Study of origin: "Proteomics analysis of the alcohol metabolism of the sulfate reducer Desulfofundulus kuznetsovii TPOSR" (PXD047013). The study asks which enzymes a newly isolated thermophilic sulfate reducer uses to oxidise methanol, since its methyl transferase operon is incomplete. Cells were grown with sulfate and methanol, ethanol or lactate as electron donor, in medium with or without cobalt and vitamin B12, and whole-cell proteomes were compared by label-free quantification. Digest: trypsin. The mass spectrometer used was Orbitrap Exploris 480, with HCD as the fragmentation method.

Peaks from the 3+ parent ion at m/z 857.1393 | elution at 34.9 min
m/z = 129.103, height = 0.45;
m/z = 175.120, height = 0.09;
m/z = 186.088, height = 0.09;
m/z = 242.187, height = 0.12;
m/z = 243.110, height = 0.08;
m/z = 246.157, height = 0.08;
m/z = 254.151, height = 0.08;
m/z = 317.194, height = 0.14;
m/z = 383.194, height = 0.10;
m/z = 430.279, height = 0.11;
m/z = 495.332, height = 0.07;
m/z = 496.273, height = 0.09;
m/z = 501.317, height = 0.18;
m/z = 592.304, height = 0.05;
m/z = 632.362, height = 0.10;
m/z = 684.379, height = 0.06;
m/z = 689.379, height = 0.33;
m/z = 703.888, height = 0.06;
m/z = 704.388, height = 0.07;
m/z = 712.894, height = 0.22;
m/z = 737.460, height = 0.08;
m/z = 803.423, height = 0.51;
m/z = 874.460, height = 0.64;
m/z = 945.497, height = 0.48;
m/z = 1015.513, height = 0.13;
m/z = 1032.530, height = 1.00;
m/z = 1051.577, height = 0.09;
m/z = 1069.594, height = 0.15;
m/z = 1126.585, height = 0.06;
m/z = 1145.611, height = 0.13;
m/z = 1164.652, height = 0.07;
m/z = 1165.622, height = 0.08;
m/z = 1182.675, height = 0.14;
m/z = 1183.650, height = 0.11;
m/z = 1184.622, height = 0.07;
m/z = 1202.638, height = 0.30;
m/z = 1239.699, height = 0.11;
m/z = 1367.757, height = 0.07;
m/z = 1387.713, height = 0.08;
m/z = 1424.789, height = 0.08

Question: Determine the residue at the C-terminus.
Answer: Arginine [R].

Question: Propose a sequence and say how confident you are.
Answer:
- KLPGVELSTGSLGQGLSAANGMALAAR - very likely, 90%

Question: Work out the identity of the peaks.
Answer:
y1	175.120
int(GQ)	186.088
b2	242.187
int(GQG)	243.110
y2	246.157
int(PGV)	254.151
y3	317.194
int(PGVE)	383.194
y4	430.279
b5	495.332
y5	501.317
y6	632.362
b14++	684.379
y7	689.379
b15-H2O++	703.888
b15-NH3++	704.388
b15++	712.894
b7	737.460
y8	803.423
y9	874.460
y10	945.497
y11-NH3	1015.513
y11	1032.530
b11-H2O	1051.577
b11	1069.594
y12	1145.611
b12	1182.675
y13-H2O	1184.622
y13	1202.638
b13	1239.699
b14	1367.757
y15	1387.713
b15	1424.789

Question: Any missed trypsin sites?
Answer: 1, after K1.

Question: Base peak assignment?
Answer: The peak at m/z 1032.530 comes from y11, that is, the last 11 residues (SAANGMALAAR), charge 1+.